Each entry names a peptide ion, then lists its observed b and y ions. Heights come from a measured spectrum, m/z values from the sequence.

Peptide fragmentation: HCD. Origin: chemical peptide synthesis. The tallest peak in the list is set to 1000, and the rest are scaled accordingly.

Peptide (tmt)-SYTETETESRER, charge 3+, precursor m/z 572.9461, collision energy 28
mz[175.119] = 700 = y1
mz[230.635] = 30 = y3^2
mz[274.151] = 1000 = y4^2
mz[304.162] = 130 = y2
mz[317.202] = 160 = b1
mz[338.672] = 60 = y5^2
mz[389.196] = 930 = y6^2
mz[453.717] = 70 = y7^2
mz[460.263] = 10 = y3
mz[480.266] = 290 = b2
mz[504.241] = 770 = y8^2
mz[547.295] = 130 = y4
mz[568.763] = 50 = y9^2
mz[581.313] = 440 = b3
mz[619.286] = 80 = y10^2
mz[676.337] = 70 = y5
mz[700.818] = 170 = y11^2
mz[707.338] = 180 = b10^2
mz[710.356] = 930 = b4
mz[771.860] = 500 = b11^2
mz[777.385] = 120 = y6
mz[811.404] = 300 = b5
mz[906.428] = 40 = y7
mz[940.446] = 380 = b6
mz[1007.475] = 30 = y8
mz[1041.494] = 60 = b7
mz[1136.518] = 10 = y9
mz[1170.536] = 140 = b8
mz[1237.566] = 10 = y10
mz[1257.568] = 10 = b9

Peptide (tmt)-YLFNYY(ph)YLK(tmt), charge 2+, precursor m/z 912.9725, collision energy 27
mz[376.276] = 970 = y1
mz[393.234] = 1000 = b1
mz[489.360] = 250 = y2
mz[506.318] = 920 = b2
mz[652.423] = 220 = y3
mz[653.386] = 660 = b3
mz[767.429] = 440 = b4
mz[895.453] = 310 = y4
mz[930.492] = 210 = b5
mz[1058.516] = 310 = y5
mz[1172.559] = 470 = y6
mz[1319.627] = 480 = y7
mz[1336.585] = 110 = b7
mz[1432.712] = 370 = y8
mz[1449.669] = 270 = b8

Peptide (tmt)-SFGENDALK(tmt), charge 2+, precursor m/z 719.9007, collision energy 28
mz[317.202] = 290 = b1
mz[376.276] = 510 = y1
mz[464.271] = 190 = b2
mz[489.360] = 150 = y2
mz[521.292] = 50 = b3
mz[560.397] = 1000 = y3
mz[650.335] = 190 = b4
mz[675.424] = 80 = y4
mz[764.378] = 90 = b5
mz[789.467] = 180 = y5
mz[879.405] = 870 = b6
mz[918.509] = 50 = y6
mz[950.442] = 130 = b7
mz[975.531] = 200 = y7
mz[1063.526] = 180 = b8
mz[1122.599] = 170 = y8

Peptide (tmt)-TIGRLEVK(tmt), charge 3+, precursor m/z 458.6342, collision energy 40
mz[329.216] = 150 = b4^2
mz[331.218] = 280 = b1
mz[376.276] = 1000 = y1
mz[385.758] = 30 = b5^2
mz[437.290] = 50 = y5^2
mz[444.302] = 300 = b2
mz[450.279] = 150 = b6^2
mz[465.800] = 50 = y6^2
mz[475.344] = 500 = y2
mz[501.323] = 240 = b3
mz[522.342] = 110 = y7^2
mz[604.387] = 290 = y3
mz[717.471] = 180 = y4

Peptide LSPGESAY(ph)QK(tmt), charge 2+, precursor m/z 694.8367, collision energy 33
mz[201.123] = 10 = b2
mz[376.276] = 50 = y1
mz[453.220] = 20 = y5^2
mz[504.334] = 70 = y2
mz[546.252] = 10 = y7^2
mz[594.779] = 1000 = y8^2
mz[638.295] = 70 = y9^2
mz[747.364] = 80 = y3
mz[818.401] = 70 = y4
mz[905.433] = 110 = y5
mz[1034.476] = 10 = y6
mz[1091.497] = 40 = y7
mz[1188.550] = 20 = y8

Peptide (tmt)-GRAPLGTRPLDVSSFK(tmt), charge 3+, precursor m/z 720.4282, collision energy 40
mz[287.192] = 80 = b1
mz[376.276] = 540 = y1
mz[391.248] = 20 = b6^2
mz[441.772] = 20 = b7^2
mz[443.293] = 220 = b2
mz[519.822] = 230 = b8^2
mz[523.344] = 180 = y2
mz[561.324] = 30 = y8^2
mz[568.349] = 40 = b9^2
mz[610.376] = 240 = y3
mz[611.383] = 110 = b4
mz[624.891] = 100 = b10^2
mz[682.404] = 1000 = b11^2
mz[697.408] = 450 = y4
mz[718.409] = 40 = y11^2
mz[724.467] = 40 = b5
mz[774.951] = 20 = y12^2
mz[775.454] = 30 = b13^2
mz[781.488] = 60 = b6
mz[796.477] = 680 = y5
mz[818.970] = 40 = b14^2
mz[823.477] = 150 = y13^2
mz[858.996] = 130 = y14^2
mz[882.536] = 120 = b7
mz[892.504] = 60 = b15^2
mz[911.504] = 200 = y6
mz[1024.588] = 70 = y7
mz[1121.640] = 320 = y8